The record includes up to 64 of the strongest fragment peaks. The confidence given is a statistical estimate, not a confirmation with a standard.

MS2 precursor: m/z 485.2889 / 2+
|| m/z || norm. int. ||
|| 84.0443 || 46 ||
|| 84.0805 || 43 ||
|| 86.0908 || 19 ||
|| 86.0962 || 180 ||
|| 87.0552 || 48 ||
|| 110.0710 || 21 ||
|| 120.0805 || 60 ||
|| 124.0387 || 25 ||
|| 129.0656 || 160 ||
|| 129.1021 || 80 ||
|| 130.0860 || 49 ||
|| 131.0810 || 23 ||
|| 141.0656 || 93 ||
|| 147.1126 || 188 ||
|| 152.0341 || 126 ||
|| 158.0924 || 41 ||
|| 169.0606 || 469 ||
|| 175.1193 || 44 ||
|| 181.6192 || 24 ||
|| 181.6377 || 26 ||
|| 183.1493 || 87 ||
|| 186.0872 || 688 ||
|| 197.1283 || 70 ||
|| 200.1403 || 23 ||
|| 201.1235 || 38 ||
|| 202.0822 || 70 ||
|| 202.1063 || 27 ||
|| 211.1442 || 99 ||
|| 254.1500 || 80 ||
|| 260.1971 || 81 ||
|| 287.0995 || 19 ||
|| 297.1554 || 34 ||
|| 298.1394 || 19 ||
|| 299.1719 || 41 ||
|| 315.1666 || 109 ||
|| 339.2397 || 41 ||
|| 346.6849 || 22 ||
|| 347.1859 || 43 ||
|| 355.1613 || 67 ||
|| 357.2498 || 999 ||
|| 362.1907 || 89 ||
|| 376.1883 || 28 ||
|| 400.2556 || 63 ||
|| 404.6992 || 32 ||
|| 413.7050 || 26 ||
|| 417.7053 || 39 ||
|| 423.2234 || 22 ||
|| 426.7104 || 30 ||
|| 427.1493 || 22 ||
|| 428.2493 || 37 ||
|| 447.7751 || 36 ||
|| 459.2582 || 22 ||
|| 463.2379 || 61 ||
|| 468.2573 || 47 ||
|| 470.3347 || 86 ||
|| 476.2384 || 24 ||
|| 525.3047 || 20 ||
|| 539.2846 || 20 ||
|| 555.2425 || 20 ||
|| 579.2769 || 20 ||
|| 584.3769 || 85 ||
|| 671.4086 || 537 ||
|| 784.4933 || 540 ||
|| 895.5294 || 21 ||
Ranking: {"GQLSNIPLK": "99%"}
Formula: C43H76N12O13 | Monoisotopic mass: 968.5655 Da | Intensity explained: 75% | Bonds covered: 7 of 8 | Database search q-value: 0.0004 | Observed mass: 968.563 Da
Peak annotations: 147.1126 -> y1, 260.1971 -> y2, 357.2498 -> y3, 470.3347 -> y4, 584.3769 -> y5, 671.4086 -> y6, 784.4933 -> y7, 186.0872 -> b2, 299.1719 -> b3, 129.1021 -> y1-H2O, 130.0860 -> y1-NH3, 339.2397 -> y3-H2O, 895.5294 -> y8-NH3, 447.7751 -> y8-H2O++, 169.0606 -> b2-NH3, 158.0924 -> a2, 183.1493 -> internal IP-CO, 201.1235 -> internal LS, 202.0822 -> internal SN, 211.1442 -> internal IP, 297.1554 -> internal LSN-H2O, 315.1666 -> internal LSN, 428.2493 -> internal LSNI, 84.0443 -> immonium Q-NH3, 84.0805 -> immonium K-NH3, 86.0962 -> immonium L/I, 87.0552 -> immonium N

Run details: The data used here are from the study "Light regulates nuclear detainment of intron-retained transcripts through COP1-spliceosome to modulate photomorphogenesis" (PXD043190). In terms of species, the sample is from Arabidopsis thaliana. Sample details: genotype: DCS2 overexpression (YFP tag); treatment: immunoprecipitation bait DCS2 (YFP tag). The digestion used trypsin. Spectra from Orbitrap Fusion, fragmentation method HCD.